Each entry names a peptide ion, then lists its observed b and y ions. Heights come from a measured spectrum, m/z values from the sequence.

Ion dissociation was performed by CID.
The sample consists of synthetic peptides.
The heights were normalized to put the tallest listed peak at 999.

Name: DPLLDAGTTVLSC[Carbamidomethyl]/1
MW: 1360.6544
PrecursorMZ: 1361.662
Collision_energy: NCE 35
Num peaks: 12
439.255 86 b4
579.281 11 y5
737.350 64 y7
783.388 183 b8
808.387 43 y8
884.436 129 b9
923.414 21 y9
983.504 655 b10
1096.589 999 b11
1149.582 21 y11
1183.620 612 b12
1246.635 54 y12

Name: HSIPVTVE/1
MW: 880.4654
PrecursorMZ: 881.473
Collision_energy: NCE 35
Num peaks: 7
338.182 90 b3
348.177 40 y3
534.303 140 b5
544.298 999 y5
635.351 60 b6
657.382 180 y6
734.420 380 b7

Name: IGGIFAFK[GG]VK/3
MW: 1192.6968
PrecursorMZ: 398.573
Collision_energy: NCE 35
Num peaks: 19
147.113 80 y1
171.113 40 b2
228.134 70 b3
244.663 90 y3++
246.181 360 y2
318.197 509 y4++
341.218 90 b4
353.716 190 y5++
427.250 100 y6++
474.769 50 b8++
483.792 40 y7++
488.287 999 b5
512.303 180 y8++
524.303 10 b9++
540.814 619 y9++
559.324 559 b6
635.388 380 y4
706.425 140 y5
853.493 30 y6

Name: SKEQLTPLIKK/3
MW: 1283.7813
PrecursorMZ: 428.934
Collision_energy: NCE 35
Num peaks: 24
147.113 21 y1
216.134 64 b2
275.208 21 y2
293.663 32 b5++
299.718 569 y5++
344.187 494 b6++
345.177 64 b3
350.242 75 y6++
388.292 118 y3
392.714 86 b7++
406.784 118 y7++
449.256 32 b8++
470.813 64 y8++
473.235 97 b4
501.376 473 y4
505.798 43 b9++
535.334 258 y9++
569.845 172 b10++
586.320 150 b5
598.429 999 y5
599.382 365 y10++
687.367 172 b6
699.476 64 y6
1010.588 11 b9

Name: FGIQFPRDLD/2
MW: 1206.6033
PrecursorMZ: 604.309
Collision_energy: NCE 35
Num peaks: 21
205.097 60 b2
247.129 10 y2
318.181 170 b3
362.156 20 y3
445.722 40 y7++
446.240 320 b4
481.248 160 b8++
502.264 200 y8++
518.257 120 y4
530.775 180 y9++
537.790 480 b9++
593.308 340 b5
615.310 999 y5
690.361 40 b6
762.378 859 y6
846.462 30 b7
890.437 500 y7
961.489 100 b8
1003.521 20 y8
1060.542 60 y9
1074.573 20 b9

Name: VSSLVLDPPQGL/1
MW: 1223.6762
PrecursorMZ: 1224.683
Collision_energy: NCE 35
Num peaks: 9
414.235 30 y4
511.287 999 y5
626.314 100 y6
714.403 20 b7
739.398 60 y7
838.467 20 y8
1036.567 210 b10
1093.589 100 b11
1125.615 30 y11